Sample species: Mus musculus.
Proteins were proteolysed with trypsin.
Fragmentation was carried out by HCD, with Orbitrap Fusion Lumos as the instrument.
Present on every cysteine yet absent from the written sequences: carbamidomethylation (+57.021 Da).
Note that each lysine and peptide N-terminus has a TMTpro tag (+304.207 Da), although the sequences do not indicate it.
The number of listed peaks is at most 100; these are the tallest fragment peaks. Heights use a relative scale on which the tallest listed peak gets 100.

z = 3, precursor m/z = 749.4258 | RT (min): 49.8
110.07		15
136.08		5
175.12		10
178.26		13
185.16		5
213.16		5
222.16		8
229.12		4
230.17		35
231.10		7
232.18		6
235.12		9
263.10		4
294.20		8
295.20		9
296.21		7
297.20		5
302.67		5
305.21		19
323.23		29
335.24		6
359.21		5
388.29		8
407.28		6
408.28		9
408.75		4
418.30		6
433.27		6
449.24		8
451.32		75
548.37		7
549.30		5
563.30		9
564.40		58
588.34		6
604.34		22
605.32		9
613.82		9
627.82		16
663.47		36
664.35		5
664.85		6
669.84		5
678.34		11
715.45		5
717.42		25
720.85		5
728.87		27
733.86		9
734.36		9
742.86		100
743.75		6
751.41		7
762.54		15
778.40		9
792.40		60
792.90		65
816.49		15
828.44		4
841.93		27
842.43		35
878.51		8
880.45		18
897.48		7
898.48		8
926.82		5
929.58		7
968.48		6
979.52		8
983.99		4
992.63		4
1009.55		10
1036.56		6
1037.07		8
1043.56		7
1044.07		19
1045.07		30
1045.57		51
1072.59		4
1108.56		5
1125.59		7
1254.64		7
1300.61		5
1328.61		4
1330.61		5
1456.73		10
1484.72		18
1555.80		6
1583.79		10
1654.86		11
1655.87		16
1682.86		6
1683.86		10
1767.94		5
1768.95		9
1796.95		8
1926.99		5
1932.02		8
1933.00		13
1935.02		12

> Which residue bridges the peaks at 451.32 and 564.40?
The residue mass of leucine or isoleucine (L/I) is 113.08, which matches the gap of 113.08.

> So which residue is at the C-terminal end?
The residue is lysine (K).

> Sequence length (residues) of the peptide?
Length: 14 residues.

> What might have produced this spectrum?
SGRYEVEETEVVIK [99%]

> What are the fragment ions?
y1	451.32
y2	564.40
y3	663.47
y4	762.54
y6	992.63
b5	897.48
b5(2+)	449.24
b7	1125.59
b7(2+)	563.30
b8	1254.64
b8(2+)	627.82
b9(2+)	678.34
b10	1484.72
b10(2+)	742.86
b11	1583.79
b11(2+)	792.40
b12	1682.86
b12(2+)	841.93
b13(2+)	898.48
b3-17	588.34
b4-17	751.41
b5-17	880.45
b6-17	979.52
b7-17	1108.56
b10-18(2+)	733.86
b10-17(2+)	734.36
a10	1456.73
a11	1555.80
a12	1654.86
p-17(3+)	743.75
internal VI-28	185.16
internal VI	213.16
internal EV	229.12
internal ET	231.10
imm Y	136.08
intact tag	305.21
b11(2+) isotope	792.90
b12(2+) isotope	842.43
a12 isotope	1655.87
b12 isotope	1683.86